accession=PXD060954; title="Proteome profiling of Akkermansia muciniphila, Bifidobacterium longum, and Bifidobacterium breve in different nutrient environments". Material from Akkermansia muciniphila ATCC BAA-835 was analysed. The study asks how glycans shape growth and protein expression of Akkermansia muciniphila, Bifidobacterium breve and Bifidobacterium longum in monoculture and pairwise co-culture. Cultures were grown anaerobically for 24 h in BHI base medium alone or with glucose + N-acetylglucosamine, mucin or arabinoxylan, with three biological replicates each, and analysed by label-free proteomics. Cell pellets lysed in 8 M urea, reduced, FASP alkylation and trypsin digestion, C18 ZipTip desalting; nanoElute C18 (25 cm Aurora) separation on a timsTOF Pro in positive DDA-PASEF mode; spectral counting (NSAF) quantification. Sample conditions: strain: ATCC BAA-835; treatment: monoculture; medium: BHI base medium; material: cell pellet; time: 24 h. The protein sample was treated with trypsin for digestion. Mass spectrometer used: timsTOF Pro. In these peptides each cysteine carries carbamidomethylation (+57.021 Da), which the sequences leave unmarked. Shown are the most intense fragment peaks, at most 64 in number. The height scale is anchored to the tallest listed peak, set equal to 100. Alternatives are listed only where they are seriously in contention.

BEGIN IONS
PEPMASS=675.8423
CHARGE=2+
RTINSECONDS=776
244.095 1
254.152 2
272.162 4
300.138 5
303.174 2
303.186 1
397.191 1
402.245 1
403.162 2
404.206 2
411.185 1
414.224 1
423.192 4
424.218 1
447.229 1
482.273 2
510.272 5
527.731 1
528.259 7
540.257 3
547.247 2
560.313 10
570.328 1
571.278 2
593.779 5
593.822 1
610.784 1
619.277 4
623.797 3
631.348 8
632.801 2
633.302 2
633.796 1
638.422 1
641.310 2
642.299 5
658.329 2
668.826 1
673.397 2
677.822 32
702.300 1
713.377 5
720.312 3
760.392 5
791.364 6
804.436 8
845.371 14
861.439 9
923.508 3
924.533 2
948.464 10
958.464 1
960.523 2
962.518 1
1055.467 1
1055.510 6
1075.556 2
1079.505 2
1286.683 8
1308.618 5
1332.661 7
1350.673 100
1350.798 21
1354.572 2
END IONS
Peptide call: ASLMSTEASAGAVR (90%)
Modified residues: none
Elemental formula: C54H95N17O21S
Share of listed intensity explained: 18%
From protein: RND efflux system, outer membrane lipoprotein, NodT family (Amuc_0105, B2ULQ6)
Measured neutral mass: 1349.670 Da
Residues the ladder does not order: A1-L3, S9-A10, G11-R14
Assigned peaks: 948.464 -> y10; 560.313 -> y6; 861.439 -> y9; 631.348 -> y7; 791.364 -> b8; 760.392 -> y8; 272.162 -> b3; 540.257 -> y11^2; 720.312 -> b7; 1079.505 -> y11; 254.152 -> b3-H2O; 402.245 -> y4; 702.300 -> b7-H2O